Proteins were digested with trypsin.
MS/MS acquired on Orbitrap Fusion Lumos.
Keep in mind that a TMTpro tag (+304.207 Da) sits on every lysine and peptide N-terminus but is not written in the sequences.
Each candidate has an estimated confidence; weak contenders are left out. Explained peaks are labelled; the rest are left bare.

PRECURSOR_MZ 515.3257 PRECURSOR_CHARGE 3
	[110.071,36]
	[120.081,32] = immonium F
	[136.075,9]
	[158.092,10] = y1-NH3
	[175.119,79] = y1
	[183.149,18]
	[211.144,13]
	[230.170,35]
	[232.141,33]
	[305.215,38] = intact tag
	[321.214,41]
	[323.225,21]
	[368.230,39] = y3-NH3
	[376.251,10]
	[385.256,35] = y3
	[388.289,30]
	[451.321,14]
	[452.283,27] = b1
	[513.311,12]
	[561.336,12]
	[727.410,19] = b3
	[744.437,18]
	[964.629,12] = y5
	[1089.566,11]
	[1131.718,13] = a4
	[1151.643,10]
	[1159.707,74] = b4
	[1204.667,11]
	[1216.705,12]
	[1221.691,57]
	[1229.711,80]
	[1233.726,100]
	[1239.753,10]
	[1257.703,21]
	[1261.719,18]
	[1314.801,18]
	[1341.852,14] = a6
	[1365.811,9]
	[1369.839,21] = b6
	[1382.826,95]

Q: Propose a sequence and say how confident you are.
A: FQFKPIR 99%

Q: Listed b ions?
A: b1, b3, b4 and b6.